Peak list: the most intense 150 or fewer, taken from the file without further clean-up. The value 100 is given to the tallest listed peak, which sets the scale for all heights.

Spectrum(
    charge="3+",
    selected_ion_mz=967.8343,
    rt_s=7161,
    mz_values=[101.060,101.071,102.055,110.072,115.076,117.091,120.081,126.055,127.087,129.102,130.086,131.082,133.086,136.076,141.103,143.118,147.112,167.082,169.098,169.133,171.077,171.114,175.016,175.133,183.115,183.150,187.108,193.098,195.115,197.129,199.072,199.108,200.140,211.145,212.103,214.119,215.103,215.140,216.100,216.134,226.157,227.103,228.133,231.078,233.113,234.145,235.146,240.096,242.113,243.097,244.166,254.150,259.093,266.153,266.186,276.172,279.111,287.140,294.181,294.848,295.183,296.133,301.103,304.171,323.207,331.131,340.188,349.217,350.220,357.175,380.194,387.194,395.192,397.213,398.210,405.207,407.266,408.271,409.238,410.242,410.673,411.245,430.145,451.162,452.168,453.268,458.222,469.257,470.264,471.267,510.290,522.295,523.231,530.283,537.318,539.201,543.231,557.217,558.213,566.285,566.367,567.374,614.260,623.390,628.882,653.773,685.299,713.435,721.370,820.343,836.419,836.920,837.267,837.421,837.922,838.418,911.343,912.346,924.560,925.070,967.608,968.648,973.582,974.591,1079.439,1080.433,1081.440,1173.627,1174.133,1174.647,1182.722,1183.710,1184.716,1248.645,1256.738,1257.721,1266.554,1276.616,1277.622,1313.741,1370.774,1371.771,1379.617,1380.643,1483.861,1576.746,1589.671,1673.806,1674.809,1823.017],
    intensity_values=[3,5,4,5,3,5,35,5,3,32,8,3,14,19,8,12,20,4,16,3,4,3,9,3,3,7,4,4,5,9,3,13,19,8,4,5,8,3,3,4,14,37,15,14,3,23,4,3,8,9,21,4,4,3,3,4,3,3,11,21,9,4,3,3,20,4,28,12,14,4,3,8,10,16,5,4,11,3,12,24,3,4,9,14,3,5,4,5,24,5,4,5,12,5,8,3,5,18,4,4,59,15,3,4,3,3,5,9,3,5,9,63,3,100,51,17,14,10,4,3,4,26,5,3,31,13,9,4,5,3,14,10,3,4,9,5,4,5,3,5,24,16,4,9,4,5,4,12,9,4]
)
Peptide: TH(+57.02)TC(+57.02)PPC(+57.02)PAPELLGGPSVFLFPPKPK - 55%; alternatively (+57.02)-THTC(+57.02)PPC(+57.02)PAPELLGGPSVFLFPPKPK - 20%; alternatively something else - 25%
Same sequence; the site is what is uncertain.
Observed mass: 2900.481 Da
Peak labels (top candidate): 102.055 imm. E; 110.072 imm. H; 120.081 imm. F; 129.102 y(1)-H2O+; 130.086 y(1)-NH3+; 147.112 y(1)+; 212.103 int(GGP); 226.157 y(2)-H2O+; 228.133 int(LGG); 242.113 int(GPS); 244.166 y(2)+; 279.111 b(4)++; 296.133 b(2)+; 323.207 int(PPK); 340.188 int(PEL); 395.192 int(PAPE); 453.268 int(PELL); 510.290 int(PELLG); 523.231 int(PPC(+57.02)PA); 539.201 b(4)-H2O+; 557.217 b(4)+; 566.367 y(5)+; 567.374 y(5)+ isotope; 628.882 y(11)++; 713.435 y(6)+; 911.343 b(7)+; 912.346 b(7)+ isotope; 973.582 y(8)+; 974.591 y(8)+ isotope; 1079.439 b(9)+; 1080.433 b(9)+ isotope; 1081.440 b(9)+ 2nd isotope; 1256.738 y(11)+; 1313.741 y(12)+; 1370.774 y(13)+; 1371.771 y(13)+ isotope; 1483.861 y(14)+; 1823.017 y(17)+

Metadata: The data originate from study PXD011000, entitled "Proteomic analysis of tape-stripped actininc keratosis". The sample derives from Homo sapiens. Sample details: material: skin stratum corneum (tape strip); clinical group: actinic keratosis lesion. Protease used: trypsin. Note that the data were acquired on Q Exactive with HCD fragmentation.